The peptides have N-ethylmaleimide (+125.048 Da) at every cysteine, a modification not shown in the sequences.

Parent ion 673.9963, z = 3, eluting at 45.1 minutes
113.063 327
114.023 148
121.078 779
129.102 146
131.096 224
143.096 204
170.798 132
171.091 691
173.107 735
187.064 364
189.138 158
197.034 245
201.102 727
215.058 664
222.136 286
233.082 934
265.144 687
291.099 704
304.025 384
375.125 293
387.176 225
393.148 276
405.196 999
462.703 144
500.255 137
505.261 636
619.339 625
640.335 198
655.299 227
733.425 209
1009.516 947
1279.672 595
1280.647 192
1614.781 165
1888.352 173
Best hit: KYNCIYTIKSEFEEK, probability 0.60
Measured neutral mass: 2018.967 Da
Assignments: y3 = 405.20, y8 = 1009.52, y8^2 = 505.26, y12 = 1614.78, y1-18 = 129.10

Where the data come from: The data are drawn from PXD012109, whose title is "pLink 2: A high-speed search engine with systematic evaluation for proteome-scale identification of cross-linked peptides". Organism: Escherichia coli. Experimental condition: material: periplasmic proteins; medium: M9 medium; mixed: unlabeled and 15N-labeled cells; fraction: 7. Peptides were produced with trypsin as the protease. Acquisition: HCD on Q Exactive.